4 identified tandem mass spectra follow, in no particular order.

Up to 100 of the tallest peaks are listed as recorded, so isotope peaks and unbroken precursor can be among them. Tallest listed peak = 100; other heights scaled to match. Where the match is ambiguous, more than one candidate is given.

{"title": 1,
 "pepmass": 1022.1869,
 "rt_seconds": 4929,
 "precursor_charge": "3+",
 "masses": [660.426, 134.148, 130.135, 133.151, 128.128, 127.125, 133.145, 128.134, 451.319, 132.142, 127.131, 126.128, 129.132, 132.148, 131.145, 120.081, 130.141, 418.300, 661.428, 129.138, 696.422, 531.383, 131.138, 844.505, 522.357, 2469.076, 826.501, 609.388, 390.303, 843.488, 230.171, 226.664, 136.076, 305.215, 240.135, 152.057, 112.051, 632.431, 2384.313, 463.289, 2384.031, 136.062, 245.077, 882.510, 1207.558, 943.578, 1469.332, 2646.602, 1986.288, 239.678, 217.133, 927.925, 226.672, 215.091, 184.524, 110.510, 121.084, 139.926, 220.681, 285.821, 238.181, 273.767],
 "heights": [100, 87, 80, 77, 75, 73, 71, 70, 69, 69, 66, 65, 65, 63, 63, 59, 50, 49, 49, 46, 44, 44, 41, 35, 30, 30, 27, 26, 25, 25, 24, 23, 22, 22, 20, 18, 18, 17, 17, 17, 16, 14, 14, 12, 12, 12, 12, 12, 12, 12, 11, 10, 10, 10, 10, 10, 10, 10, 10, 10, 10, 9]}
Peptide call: [+304.2071]-LLEPSVGSLFGDDEDDDLFSSAK[+304.2071] (high)
Precursor mass error: -1.1 ppm | Cleavages seen: 10 of 22 | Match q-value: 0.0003
Annotation: 120.08 is imm F, 121.08 is imm F M+1, 126.13 is tag reporter, 127.13 is tag reporter, 127.13 is tag reporter, 128.13 is tag reporter, 128.13 is tag reporter, 129.13 is tag reporter, 129.14 is tag reporter, 130.14 is tag reporter, 130.14 is tag reporter, 131.14 is tag reporter, 131.15 is tag reporter, 132.14 is tag reporter, 132.15 is tag reporter, 133.15 is tag reporter, 133.15 is tag reporter, 134.15 is tag reporter, 245.08 is int(DE), 305.22 is cleaved tag, 390.30 is a1, 418.30 is b1, 451.32 is y1, 522.36 is y2, 531.38 is b2, 609.39 is y3, 632.43 is a3, 660.43 is b3, 661.43 is b3 M+1, 696.42 is y4, 826.50 is b5-H2O, 843.49 is y5, 844.51 is b5, 943.58 is b6

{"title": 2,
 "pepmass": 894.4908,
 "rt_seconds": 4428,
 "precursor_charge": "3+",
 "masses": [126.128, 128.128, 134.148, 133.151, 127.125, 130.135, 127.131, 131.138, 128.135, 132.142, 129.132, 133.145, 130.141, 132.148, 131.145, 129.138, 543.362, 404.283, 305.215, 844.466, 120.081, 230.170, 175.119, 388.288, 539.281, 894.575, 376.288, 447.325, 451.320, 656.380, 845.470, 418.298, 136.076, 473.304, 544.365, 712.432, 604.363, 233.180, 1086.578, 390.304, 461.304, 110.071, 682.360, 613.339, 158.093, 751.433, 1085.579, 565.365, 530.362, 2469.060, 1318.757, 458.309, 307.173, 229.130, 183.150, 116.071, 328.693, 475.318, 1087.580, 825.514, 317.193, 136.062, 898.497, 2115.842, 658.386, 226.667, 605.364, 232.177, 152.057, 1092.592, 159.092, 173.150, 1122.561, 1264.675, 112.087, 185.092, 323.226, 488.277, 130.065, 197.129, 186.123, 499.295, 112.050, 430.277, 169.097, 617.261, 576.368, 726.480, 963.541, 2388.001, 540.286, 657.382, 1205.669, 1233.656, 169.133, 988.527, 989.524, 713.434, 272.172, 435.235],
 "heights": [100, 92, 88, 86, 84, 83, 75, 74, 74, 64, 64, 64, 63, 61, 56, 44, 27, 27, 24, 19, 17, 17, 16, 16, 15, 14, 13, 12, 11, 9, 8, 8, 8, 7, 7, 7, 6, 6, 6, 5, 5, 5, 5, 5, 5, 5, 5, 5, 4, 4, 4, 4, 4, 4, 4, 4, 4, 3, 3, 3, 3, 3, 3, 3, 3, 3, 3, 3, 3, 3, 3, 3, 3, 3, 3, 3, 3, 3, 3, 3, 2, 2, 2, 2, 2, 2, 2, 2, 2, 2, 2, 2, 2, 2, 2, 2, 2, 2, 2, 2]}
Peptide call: [+304.2071]-LGEFFQTK[+304.2071]YDWDLLAAR (very high)
Precursor mass error: -0.2 ppm | Cleavages seen: 12 of 16 | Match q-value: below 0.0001
Annotation: 112.09 is imm R-NH3, 120.08 is imm F, 126.13 is tag reporter, 127.13 is tag reporter, 127.13 is tag reporter, 128.13 is tag reporter, 128.14 is tag reporter, 129.13 is tag reporter, 129.14 is tag reporter, 130.14 is tag reporter, 130.14 is tag reporter, 131.14 is tag reporter, 131.15 is tag reporter, 132.14 is tag reporter, 132.15 is tag reporter, 133.15 is tag reporter, 133.15 is tag reporter, 134.15 is tag reporter, 136.08 is imm Y, 158.09 is y1-NH3, 159.09 is imm W, 175.12 is y1, 229.13 is y2-NH3, 305.22 is cleaved tag, 317.19 is y3, 390.30 is a1, 418.30 is b1, 430.28 is y4, 447.33 is a2, 475.32 is b2, 543.36 is y5, 544.37 is y5 M+1, 576.37 is a3, 604.36 is b3, 605.36 is b3 M+1, 658.39 is y6, 751.43 is b4, 844.47 is y7, 845.47 is y7 M+1, 898.50 is b5, 1122.56 is y9

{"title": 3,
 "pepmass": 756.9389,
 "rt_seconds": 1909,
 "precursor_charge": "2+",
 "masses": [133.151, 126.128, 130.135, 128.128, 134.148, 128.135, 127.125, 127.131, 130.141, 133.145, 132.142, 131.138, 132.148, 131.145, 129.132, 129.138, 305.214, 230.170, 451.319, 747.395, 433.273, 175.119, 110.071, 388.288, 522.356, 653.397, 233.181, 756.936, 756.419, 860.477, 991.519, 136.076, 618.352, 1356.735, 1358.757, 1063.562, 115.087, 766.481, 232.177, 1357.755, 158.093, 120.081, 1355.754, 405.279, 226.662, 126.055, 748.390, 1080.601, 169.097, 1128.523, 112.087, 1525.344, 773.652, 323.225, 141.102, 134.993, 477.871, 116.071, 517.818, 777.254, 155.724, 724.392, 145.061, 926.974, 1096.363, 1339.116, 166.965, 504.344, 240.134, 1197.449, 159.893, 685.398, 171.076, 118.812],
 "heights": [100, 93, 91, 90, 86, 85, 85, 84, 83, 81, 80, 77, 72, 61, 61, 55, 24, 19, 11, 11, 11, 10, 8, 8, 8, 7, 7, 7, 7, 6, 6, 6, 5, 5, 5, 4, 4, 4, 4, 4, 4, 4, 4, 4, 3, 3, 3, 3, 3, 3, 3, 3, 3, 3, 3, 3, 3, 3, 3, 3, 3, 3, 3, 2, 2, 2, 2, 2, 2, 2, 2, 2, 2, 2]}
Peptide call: [+304.2071]-QGQELMAK[+304.2071] (very high)
Precursor mass error: +0.4 ppm | Cleavages seen: 6 of 7 | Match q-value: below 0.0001
Annotation: 126.13 is tag reporter, 127.13 is tag reporter, 127.13 is tag reporter, 128.13 is tag reporter, 128.14 is tag reporter, 129.13 is tag reporter, 129.14 is tag reporter, 130.14 is tag reporter, 130.14 is tag reporter, 131.14 is tag reporter, 131.15 is tag reporter, 132.14 is tag reporter, 132.15 is tag reporter, 133.15 is tag reporter, 133.15 is tag reporter, 134.15 is tag reporter, 305.21 is cleaved tag, 405.28 is a1, 433.27 is b1, 451.32 is y1, 504.34 is y2-H2O, 522.36 is y2, 618.35 is b3, 653.40 is y3, 747.40 is b4, 756.94 is precursor^2, 766.48 is y4, 860.48 is b5, 991.52 is b6, 1080.60 is y7

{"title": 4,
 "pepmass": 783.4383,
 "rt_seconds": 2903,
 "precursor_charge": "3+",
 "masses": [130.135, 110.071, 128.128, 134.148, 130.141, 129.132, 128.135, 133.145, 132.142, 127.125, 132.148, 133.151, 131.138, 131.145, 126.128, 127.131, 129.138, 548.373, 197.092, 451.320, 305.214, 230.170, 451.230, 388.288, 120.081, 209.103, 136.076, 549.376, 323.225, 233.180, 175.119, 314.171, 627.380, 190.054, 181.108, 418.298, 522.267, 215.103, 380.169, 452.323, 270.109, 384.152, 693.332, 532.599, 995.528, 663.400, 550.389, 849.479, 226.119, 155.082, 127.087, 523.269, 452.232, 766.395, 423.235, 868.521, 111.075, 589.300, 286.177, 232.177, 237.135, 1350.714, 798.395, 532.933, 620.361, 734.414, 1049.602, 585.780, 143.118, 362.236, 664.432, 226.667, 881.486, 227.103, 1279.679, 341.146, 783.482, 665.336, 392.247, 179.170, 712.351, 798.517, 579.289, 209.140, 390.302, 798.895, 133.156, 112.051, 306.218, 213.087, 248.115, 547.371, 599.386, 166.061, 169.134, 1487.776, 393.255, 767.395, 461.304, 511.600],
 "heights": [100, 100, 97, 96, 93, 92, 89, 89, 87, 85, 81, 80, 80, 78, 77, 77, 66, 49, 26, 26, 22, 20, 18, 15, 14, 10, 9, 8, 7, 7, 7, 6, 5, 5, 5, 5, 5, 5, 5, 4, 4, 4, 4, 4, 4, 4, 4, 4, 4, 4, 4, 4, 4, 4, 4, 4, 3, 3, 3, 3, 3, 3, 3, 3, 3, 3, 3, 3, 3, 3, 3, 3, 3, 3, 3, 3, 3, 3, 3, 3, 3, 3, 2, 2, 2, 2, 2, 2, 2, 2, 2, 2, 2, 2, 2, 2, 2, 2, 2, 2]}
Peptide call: [+42.0106]-TAVHAGNINFK[+304.2071]WDPK[+304.2071] (very high)
Precursor mass error: -0.1 ppm | Cleavages seen: 10 of 14 | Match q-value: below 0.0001
Annotation: 110.07 is imm H, 111.08 is imm H M+1, 120.08 is imm F, 126.13 is tag reporter, 127.13 is tag reporter, 127.13 is tag reporter, 128.13 is tag reporter, 128.14 is tag reporter, 129.13 is tag reporter, 129.14 is tag reporter, 130.14 is tag reporter, 130.14 is tag reporter, 131.14 is tag reporter, 131.15 is tag reporter, 132.14 is tag reporter, 132.15 is tag reporter, 133.15 is tag reporter, 133.15 is tag reporter, 133.16 is tag reporter, 134.15 is tag reporter, 181.11 is int(HA-CO), 197.09 is b2-H2O, 209.10 is int(HA), 209.14 is int(VH-CO), 213.09 is int(DP), 215.10 is b2, 226.12 is b4^2, 237.14 is int(VH), 286.18 is a3, 305.21 is cleaved tag, 306.22 is cleaved tag M+1, 314.17 is b3, 380.17 is int(HAGN), 423.24 is a4, 451.23 is b4, 451.32 is y1, 452.23 is b4 M+1, 452.32 is y1 M+1, 522.27 is b5, 548.37 is y2, 549.38 is y2 M+1, 579.29 is b6, 663.40 is y3, 665.34 is a7, 693.33 is b7, 734.41 is int(K[+304.2071]WD), 849.48 is y4, 881.49 is int(FK[+304.2071]WD)

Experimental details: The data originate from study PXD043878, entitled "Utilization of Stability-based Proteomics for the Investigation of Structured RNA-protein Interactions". The sample comes from Homo sapiens. Sample details: strain: LNCaP; material: nuclear lysate. Proteins were cut into peptides with trypsin. The peptide ions were fragmented by HCD; the mass spectrometer was Orbitrap Exploris 480.